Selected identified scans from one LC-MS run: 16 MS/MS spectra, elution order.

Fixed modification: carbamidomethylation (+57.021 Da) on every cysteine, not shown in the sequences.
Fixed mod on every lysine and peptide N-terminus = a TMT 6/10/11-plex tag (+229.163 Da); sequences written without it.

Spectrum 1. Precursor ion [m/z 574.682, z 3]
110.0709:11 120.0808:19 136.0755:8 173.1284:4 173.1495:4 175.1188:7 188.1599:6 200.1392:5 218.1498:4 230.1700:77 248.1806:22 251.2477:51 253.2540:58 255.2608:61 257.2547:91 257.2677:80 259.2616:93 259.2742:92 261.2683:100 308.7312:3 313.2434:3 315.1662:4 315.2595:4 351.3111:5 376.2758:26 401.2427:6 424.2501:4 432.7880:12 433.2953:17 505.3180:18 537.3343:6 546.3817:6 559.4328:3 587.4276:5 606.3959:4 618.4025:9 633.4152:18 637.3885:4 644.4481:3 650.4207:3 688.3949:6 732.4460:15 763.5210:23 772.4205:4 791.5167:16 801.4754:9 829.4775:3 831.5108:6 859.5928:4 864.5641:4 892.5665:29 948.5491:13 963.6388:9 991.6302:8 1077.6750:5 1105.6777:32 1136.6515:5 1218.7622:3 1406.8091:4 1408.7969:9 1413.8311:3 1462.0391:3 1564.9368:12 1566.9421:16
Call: RENSLFISLGK
Confidence in the match: high, 90%
Explained peaks: y1 at 376.28, y2 at 433.30, y3 at 546.38, y4 at 633.42, b5 at 829.48, a5 at 801.48, Imm-F at 120.08, whole tag at 230.17
Probably mixed in: KGFTVNIEK (3+), giving y2 at 505.32, y3 at 618.40, b2 at 644.45, y4 at 732.45, b3 at 791.52, y5 at 831.51, b4 at 892.57, b5 at 991.63, b6 at 1105.68, y8 at 1136.65, b7 at 1218.76

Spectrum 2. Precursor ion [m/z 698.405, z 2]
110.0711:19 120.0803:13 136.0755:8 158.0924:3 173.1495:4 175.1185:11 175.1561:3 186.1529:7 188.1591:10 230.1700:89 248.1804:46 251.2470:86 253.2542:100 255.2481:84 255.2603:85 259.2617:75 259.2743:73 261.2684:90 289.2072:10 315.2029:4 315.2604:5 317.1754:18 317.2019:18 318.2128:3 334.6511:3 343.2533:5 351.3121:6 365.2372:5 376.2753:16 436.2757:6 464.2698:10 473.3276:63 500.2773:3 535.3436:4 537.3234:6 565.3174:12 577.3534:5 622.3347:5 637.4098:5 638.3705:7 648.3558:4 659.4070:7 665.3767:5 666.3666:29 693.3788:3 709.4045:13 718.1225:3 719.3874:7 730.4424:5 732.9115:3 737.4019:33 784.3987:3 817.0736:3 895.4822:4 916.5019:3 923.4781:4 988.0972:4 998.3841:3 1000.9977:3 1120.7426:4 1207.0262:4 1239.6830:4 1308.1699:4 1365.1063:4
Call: SFTTAWPK
Confidence in the match: very high, 99%
Explained peaks: y1 at 376.28, y2 at 473.33, y3 at 659.41, y4 at 730.44, b1 at 317.20, b2 at 464.27, b3 at 565.32, b4 at 666.37, b5 at 737.40, b6 at 923.48, b4-H2O at 648.36, b5-H2O at 719.39, a1 at 289.21, a2 at 436.28, a3 at 537.32, a4 at 638.37, a5 at 709.40, a6 at 895.48, Imm-F at 120.08, whole tag at 230.17

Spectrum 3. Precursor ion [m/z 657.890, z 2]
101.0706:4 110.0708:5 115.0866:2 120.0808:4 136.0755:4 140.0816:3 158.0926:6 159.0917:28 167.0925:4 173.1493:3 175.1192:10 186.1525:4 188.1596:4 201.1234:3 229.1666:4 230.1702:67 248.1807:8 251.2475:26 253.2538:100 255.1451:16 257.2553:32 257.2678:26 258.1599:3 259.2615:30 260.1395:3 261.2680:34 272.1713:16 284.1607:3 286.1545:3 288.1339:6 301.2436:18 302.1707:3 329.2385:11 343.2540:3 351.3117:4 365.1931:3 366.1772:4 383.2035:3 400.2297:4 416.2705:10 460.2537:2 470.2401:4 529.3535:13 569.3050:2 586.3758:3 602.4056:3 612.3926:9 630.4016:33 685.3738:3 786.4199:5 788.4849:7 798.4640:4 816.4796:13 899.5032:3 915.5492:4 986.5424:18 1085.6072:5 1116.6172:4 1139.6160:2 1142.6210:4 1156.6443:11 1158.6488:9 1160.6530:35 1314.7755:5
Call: VSLTWVQPR
Confidence in the match: very high, 99%
Explained peaks: y1 at 175.12, y2 at 272.17, y3 at 400.23, y5 at 685.37, y6 at 786.42, y7 at 899.50, y8 at 986.54, b1 at 329.24, b2 at 416.27, b3 at 529.35, b4 at 630.40, b5 at 816.48, b6 at 915.55, y1-NH3 at 158.09, y2-NH3 at 255.15, y3-NH3 at 383.20, b4-H2O at 612.39, b5-H2O at 798.46, a1 at 301.24, a4 at 602.41, a5 at 788.48, prec at 1314.78, internal SLT-H2O at 284.16, internal SLT at 302.17, Imm-Q at 101.07, Imm-W at 159.09, whole tag at 230.17

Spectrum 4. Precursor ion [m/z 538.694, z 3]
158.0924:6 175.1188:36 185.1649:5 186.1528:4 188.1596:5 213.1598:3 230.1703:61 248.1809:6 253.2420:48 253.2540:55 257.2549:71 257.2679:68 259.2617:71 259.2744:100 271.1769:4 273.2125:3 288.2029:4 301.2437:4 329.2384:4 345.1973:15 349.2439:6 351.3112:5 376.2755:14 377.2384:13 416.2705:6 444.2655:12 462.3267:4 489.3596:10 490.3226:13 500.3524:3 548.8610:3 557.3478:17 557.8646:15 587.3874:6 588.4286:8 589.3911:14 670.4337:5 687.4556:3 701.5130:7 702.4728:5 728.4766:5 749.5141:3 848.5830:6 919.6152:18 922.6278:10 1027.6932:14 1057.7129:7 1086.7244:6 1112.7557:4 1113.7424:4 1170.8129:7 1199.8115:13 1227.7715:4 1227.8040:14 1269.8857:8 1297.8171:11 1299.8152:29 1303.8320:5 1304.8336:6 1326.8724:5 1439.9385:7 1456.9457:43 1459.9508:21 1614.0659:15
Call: DVILKSIVLR
Confidence in the match: very high, 99%
Explained peaks: y1 at 175.12, y2 at 288.20, y4 at 500.35, y5 at 587.39, y8 at 1170.81, y9 at 1269.89, b1 at 345.20, b2 at 444.27, b3 at 557.35, b4 at 670.43, b5 at 1027.69, b6++ at 557.86, b7 at 1227.80, b8 at 1326.87, y1-NH3 at 158.09, y2-NH3 at 271.18, b6-H2O++ at 548.86, a2 at 416.27, a7 at 1199.81, prec at 1614.07, whole tag at 230.17

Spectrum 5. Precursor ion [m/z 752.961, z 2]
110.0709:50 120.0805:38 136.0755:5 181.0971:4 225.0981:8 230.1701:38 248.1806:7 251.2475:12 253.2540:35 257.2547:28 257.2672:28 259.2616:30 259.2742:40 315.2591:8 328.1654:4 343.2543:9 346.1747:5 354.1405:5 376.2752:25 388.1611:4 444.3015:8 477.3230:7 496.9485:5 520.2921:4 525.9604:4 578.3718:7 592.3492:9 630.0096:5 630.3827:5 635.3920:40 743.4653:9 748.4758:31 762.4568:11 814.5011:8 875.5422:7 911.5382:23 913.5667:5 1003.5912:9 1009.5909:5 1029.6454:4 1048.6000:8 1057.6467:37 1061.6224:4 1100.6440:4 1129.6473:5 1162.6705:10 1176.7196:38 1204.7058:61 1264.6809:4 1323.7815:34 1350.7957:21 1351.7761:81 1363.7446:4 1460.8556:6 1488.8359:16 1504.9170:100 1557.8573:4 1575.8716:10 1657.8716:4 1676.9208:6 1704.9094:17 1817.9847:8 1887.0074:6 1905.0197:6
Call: ITWLAVTDK
Confidence in the match: high, 90%
Explained peaks: y1 at 376.28, y3 at 592.35, y5 at 762.46, y6 at 875.54, y7 at 1061.62, y8 at 1162.67, b1 at 343.25, b2 at 444.30, b3 at 630.38, b4 at 743.47, b5 at 814.50, b6 at 913.57, b8 at 1129.65, a1 at 315.26, prec at 1504.92, whole tag at 230.17
Probably mixed in: NLKENFFHSEISPTFFVESHYIGTTK (5+), giving y2 at 477.32, y3 at 578.37, y4 at 635.39, y5 at 748.48, y6 at 911.54, y7 at 1048.60, b5 at 1057.65, b6 at 1204.71, y9 at 1264.68, b7 at 1351.78, y10 at 1363.74, b8 at 1488.84, b9 at 1575.87, y12 at 1657.87, b10 at 1704.91, b11 at 1817.98, b12 at 1905.02

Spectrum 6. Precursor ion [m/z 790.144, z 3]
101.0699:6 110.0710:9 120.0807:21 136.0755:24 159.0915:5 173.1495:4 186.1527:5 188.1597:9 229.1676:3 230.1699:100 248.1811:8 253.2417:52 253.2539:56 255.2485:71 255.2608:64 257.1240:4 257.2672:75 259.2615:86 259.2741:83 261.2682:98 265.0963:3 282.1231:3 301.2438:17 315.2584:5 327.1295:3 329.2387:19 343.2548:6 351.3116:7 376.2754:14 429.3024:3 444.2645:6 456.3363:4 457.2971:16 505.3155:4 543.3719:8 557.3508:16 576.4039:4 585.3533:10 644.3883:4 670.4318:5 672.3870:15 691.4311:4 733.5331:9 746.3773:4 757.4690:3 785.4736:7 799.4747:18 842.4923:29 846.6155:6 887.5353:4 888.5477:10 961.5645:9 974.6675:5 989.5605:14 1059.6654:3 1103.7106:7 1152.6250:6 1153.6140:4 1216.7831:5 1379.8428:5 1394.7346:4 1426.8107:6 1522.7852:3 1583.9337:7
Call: VQQSLGFYLEQLKK
Confidence in the match: very high, 99%
Explained peaks: y1 at 376.28, y2 at 733.53, y3 at 846.62, y4 at 974.67, y5 at 1103.71, y6 at 1216.78, y9 at 1583.93, b1 at 329.24, b2 at 457.30, b3 at 585.35, b4 at 672.39, b5 at 785.47, b6 at 842.49, b7 at 989.56, b8 at 1152.63, b10 at 1394.73, b11 at 1522.79, a1 at 301.24, a2 at 429.30, a3 at 557.35, a4 at 644.39, a7 at 961.56, Imm-Q at 101.07, Imm-F at 120.08, Imm-Y at 136.08, whole tag at 230.17

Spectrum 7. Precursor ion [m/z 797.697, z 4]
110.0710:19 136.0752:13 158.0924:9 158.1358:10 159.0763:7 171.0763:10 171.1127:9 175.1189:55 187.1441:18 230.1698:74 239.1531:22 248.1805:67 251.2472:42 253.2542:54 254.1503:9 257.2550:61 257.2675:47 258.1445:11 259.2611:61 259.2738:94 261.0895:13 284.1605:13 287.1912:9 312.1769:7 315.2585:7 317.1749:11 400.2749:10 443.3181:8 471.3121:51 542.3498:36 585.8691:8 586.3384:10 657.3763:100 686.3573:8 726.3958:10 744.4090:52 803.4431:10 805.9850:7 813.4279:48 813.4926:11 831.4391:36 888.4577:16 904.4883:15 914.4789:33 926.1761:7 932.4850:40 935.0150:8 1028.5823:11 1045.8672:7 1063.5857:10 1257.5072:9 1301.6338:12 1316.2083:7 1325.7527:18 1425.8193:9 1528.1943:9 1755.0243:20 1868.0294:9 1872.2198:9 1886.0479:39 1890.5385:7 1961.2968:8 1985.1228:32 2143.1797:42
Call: GLAADSSTISAVMELAVGDRVFVKHR
Confidence in the match: very high, 99%
Explained peaks: y1 at 175.12, y2 at 312.18, y7++ at 585.87, y12++ at 813.49, y13 at 1755.02, y14 at 1886.05, y15 at 1985.12, y16++ at 1028.58, y17 at 2143.18, b1 at 287.19, b2 at 400.27, b3 at 471.31, b4 at 542.35, b5 at 657.38, b6 at 744.41, b7 at 831.44, b8 at 932.49, y1-NH3 at 158.09, y9-NH3 at 1325.75, y14-H2O at 1868.03, y14-NH3++ at 935.02, y17-NH3++ at 1063.59, b6-H2O at 726.40, b7-H2O at 813.43, b8-H2O at 914.48, a3 at 443.32, a7 at 803.44, a8 at 904.49, internal SA at 159.08, internal AV at 171.11, internal SAV at 258.14, internal ME at 261.09, Imm-H at 110.07, whole tag at 230.17

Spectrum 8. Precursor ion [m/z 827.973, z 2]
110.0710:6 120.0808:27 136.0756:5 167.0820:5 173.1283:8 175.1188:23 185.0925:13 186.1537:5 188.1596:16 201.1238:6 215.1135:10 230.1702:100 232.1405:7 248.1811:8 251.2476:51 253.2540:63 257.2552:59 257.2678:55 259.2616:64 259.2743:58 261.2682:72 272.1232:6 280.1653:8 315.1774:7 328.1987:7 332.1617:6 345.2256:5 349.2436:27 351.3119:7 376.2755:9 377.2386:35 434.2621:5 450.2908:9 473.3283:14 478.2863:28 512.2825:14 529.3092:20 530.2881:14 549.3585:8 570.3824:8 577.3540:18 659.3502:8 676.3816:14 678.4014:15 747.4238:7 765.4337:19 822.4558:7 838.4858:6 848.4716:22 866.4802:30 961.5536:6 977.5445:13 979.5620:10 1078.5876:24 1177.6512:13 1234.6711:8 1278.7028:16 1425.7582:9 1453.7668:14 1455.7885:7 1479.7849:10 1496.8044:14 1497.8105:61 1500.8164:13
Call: FTVTSTIFPSLGR
Confidence in the match: very high, 99%
Explained peaks: y1 at 175.12, y2 at 232.14, y3 at 345.23, y5 at 529.31, y6 at 676.38, y9 at 977.54, y10 at 1078.59, y11 at 1177.65, y12 at 1278.70, b1 at 377.24, b2 at 478.29, b3 at 577.35, b4 at 678.40, b5 at 765.43, b6 at 866.48, b7 at 979.56, y2-NH3 at 215.11, y3-NH3 at 328.20, y5-NH3 at 512.28, y6-NH3 at 659.35, b5-H2O at 747.42, b6-H2O at 848.47, b7-H2O at 961.55, a1 at 349.24, a2 at 450.29, a3 at 549.36, a6 at 838.49, internal FPS at 332.16, Imm-F at 120.08, whole tag at 230.17

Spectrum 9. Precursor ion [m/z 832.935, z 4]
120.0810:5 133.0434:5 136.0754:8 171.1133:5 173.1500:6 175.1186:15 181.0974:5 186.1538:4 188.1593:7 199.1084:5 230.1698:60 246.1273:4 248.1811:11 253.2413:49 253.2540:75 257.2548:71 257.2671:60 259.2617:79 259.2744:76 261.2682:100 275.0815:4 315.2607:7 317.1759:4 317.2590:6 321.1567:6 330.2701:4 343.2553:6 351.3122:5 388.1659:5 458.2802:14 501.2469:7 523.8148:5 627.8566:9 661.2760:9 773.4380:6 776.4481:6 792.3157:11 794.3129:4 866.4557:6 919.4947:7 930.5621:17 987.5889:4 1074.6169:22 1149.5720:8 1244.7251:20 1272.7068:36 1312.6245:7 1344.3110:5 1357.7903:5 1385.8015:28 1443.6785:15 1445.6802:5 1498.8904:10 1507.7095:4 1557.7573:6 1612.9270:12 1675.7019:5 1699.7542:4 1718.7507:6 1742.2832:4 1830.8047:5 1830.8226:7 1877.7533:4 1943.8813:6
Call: IDKDGSPTLLNCLMYKMCYYR
Confidence in the match: very high, 99%
Explained peaks: y1 at 175.12, y3 at 501.25, y4 at 661.28, y5 at 792.32, y6 at 1149.57, y7 at 1312.62, y8 at 1443.68, y11 at 1830.82, b1 at 343.26, b2 at 458.28, b4 at 930.56, b5 at 987.59, b6 at 1074.62, b8 at 1272.71, b9 at 1385.80, b10 at 1498.89, b11 at 1612.93, y2-NH3 at 321.16, y10-NH3 at 1699.75, b8-H2O++ at 627.86, a1 at 315.26, a8 at 1244.73, internal LNC at 388.17, Imm-C(cam) at 133.04, Imm-Y at 136.08, whole tag at 230.17

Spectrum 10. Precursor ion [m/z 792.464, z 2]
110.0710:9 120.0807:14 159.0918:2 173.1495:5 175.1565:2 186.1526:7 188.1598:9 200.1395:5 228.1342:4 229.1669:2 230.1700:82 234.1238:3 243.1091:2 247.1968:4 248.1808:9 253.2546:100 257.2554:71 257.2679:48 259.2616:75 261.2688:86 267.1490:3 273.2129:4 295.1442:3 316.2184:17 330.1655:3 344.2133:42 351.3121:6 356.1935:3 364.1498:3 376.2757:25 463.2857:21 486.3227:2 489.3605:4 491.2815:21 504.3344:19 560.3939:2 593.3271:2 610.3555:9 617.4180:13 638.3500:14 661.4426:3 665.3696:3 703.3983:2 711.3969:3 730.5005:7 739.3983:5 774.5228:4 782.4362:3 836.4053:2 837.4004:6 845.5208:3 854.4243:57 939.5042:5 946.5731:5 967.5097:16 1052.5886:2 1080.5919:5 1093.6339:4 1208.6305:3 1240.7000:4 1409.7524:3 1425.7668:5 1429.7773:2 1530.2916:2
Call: NFFTDLLQK
Confidence in the match: very high, 99%
Explained peaks: y1 at 376.28, y2 at 504.33, y3 at 617.42, y4 at 730.50, y5 at 845.52, y6 at 946.57, b1 at 344.21, b2 at 491.28, b3 at 638.35, b4 at 739.40, b5 at 854.42, b6 at 967.51, b7 at 1080.59, y2-H2O at 486.32, b5-NH3 at 837.40, a1 at 316.22, a2 at 463.29, a3 at 610.36, internal TDL at 330.17, internal FTD at 364.15, Imm-F at 120.08, whole tag at 230.17

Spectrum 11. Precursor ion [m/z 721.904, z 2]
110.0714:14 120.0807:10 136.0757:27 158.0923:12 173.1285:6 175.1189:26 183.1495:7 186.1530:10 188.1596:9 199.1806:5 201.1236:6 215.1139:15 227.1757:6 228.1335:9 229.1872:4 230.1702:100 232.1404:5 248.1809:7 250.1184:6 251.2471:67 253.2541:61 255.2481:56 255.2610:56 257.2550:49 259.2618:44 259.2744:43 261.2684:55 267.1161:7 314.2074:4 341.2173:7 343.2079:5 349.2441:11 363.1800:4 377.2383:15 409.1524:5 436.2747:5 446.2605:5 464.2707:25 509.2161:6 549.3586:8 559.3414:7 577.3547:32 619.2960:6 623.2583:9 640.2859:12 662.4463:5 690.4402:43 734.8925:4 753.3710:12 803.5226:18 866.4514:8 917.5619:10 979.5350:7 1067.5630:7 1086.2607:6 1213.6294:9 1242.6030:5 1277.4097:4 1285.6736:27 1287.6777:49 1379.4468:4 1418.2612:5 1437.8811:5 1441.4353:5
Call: FSIILNYMGR
Confidence in the match: very high, 99%
Explained peaks: y1 at 175.12, y2 at 232.14, y3 at 363.18, y5 at 640.29, y6 at 753.37, y7 at 866.45, y8 at 979.54, b1 at 377.24, b2 at 464.27, b3 at 577.35, b4 at 690.44, b5 at 803.52, b6 at 917.56, y1-NH3 at 158.09, y2-NH3 at 215.11, y4-NH3 at 509.22, y5-NH3 at 623.26, b2-H2O at 446.26, b3-H2O at 559.34, a1 at 349.24, a2 at 436.27, a3 at 549.36, a4 at 662.45, internal SII at 314.21, internal ILN at 341.22, internal NYM at 409.15, Imm-F at 120.08, Imm-Y at 136.08, whole tag at 230.17

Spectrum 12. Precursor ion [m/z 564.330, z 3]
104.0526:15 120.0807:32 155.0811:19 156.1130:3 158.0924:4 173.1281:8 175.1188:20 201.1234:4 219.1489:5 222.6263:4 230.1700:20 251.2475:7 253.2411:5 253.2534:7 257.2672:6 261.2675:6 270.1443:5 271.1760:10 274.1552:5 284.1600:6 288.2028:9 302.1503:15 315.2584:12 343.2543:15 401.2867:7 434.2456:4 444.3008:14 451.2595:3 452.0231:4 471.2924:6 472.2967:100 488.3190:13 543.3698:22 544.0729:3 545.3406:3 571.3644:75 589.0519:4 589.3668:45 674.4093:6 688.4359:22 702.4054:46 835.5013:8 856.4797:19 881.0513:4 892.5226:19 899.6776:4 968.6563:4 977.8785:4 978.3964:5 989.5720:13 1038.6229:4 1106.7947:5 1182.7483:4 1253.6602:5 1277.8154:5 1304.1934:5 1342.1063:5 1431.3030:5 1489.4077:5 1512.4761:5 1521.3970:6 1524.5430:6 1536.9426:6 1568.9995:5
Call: LEVMPGFVTSILR
Confidence in the match: very high, 99%
Explained peaks: y1 at 175.12, y2 at 288.20, y3 at 401.29, y4 at 488.32, y5 at 589.37, y6 at 688.44, y7 at 835.50, y8 at 892.52, y9 at 989.57, b1 at 343.25, b2 at 472.30, b3 at 571.36, b4 at 702.41, b6 at 856.48, y1-NH3 at 158.09, y2-NH3 at 271.18, y4-NH3 at 471.29, a1 at 315.26, a2 at 444.30, a3 at 543.37, a4 at 674.41, internal PG at 155.08, internal VT-CO at 173.13, internal VT at 201.12, internal PGF at 302.15, Imm-M at 104.05, Imm-F at 120.08, whole tag at 230.17

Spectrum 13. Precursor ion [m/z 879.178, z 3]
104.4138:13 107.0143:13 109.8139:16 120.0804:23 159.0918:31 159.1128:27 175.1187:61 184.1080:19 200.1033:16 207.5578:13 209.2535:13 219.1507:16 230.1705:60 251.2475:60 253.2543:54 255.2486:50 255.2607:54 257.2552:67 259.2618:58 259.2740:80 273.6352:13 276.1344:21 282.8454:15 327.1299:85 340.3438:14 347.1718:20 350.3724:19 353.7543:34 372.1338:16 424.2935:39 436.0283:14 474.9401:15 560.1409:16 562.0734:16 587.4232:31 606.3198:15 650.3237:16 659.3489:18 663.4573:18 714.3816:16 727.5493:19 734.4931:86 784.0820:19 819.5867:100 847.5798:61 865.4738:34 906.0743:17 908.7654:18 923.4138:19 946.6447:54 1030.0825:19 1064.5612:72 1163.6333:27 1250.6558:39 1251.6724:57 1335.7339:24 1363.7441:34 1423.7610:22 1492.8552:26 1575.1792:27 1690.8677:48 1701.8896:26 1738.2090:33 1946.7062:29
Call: KFLVPNDISVAQFMWIIR
Confidence in the match: very high, 99%
Explained peaks: y1 at 175.12, y6 at 865.47, y8 at 1064.56, y9 at 1163.63, y10 at 1250.66, y11 at 1363.74, b1 at 587.42, b2 at 734.49, b3 at 847.58, b3++ at 424.29, b4 at 946.64, a3 at 819.59, internal PND at 327.13, internal AQF at 347.17, Imm-F at 120.08, Imm-W at 159.09, whole tag at 230.17

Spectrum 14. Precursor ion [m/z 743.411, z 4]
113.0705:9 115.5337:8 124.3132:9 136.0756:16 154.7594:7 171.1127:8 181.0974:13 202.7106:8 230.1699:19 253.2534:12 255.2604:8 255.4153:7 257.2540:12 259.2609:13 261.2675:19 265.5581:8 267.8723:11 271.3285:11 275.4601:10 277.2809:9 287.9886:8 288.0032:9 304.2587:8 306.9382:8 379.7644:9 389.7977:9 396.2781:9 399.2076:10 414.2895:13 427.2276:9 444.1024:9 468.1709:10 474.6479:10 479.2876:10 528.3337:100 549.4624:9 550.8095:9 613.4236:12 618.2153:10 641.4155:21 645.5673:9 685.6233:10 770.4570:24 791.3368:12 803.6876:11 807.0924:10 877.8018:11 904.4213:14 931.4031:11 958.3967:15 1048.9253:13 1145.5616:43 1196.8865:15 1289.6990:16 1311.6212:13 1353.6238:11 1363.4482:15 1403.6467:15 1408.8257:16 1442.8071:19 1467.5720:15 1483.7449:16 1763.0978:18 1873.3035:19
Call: AINIEPTLGIYANLIQLIYNDHSR
Confidence in the match: high, 90%
Explained peaks: y3 at 399.21, y6 at 791.34, y7 at 904.42, y9 at 1145.56, b2 at 414.29, b3 at 528.33, b4 at 641.42, b5 at 770.46, b2-H2O at 396.28, a4 at 613.42, Imm-Y at 136.08, whole tag at 230.17

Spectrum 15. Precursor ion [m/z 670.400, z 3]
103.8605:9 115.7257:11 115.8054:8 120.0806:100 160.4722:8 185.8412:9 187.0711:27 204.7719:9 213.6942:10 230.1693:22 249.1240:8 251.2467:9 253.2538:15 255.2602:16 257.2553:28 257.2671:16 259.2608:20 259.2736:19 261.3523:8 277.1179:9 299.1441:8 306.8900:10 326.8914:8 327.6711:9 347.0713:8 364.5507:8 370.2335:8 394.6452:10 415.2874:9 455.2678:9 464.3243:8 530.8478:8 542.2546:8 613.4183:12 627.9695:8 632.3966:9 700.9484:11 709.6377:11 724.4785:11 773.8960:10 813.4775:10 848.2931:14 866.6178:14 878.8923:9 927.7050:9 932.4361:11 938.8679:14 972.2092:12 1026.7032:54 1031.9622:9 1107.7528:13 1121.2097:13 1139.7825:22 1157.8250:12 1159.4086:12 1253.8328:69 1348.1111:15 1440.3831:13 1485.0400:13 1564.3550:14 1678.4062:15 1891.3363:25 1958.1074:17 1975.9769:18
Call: LKQVVLNFLSGFEG
Confidence in the match: high, 90%
Explained peaks: b4++ at 464.32, b5 at 1026.70, b6 at 1139.78, b7 at 1253.83, b8++ at 700.95, y2-H2O at 187.07, Imm-F at 120.08, whole tag at 230.17

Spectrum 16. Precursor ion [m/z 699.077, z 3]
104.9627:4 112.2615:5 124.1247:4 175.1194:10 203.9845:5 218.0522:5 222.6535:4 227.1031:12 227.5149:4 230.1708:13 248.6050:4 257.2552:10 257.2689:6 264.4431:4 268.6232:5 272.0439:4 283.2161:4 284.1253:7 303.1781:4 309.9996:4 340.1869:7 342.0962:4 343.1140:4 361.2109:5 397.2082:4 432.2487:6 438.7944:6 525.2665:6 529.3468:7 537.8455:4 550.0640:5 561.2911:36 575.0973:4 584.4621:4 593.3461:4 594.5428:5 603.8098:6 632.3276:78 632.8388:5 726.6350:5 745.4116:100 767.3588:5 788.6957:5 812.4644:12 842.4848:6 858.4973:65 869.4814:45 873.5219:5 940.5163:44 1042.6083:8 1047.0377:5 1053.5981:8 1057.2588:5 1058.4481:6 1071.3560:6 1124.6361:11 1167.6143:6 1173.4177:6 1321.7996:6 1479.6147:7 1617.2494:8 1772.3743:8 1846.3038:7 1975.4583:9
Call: MAEAILLAIAGGPELLQR
Confidence in the match: very high, 99%
Explained peaks: y1 at 175.12, y2 at 303.18, y4 at 529.35, y7 at 812.46, y8 at 869.48, y9 at 940.52, y10 at 1053.60, y11 at 1124.64, b1 at 361.21, b2 at 432.25, b3 at 561.29, b4 at 632.33, b5 at 745.41, b6 at 858.50, b8 at 1042.61, internal PE at 227.10, internal GPE at 284.13, internal PEL at 340.19, internal GPEL at 397.21, whole tag at 230.17

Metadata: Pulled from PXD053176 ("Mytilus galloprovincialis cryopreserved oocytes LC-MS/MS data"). Organism(s): Mytilus galloprovincialis. The study tests how two cryoprotectants, dimethyl sulfoxide and ethylene glycol, affect Mediterranean mussel oocytes, either alone with flash freezing or followed by monitored slow freezing, against seawater controls. Oocytes from four females were split into five treatments. The 20 samples were TMT-labelled and pooled, so each run holds a mix of conditions. The sample: material: oocytes; multiplexed conditions: seawater control, DMSO 1.5 M, ethylene glycol 1.5 M, each cryoprotectant with flash freezing or monitored slow freezing; fraction: 8. Protein digestion was performed with trypsin. Tandem mass spectra were obtained on LTQ Orbitrap Elite.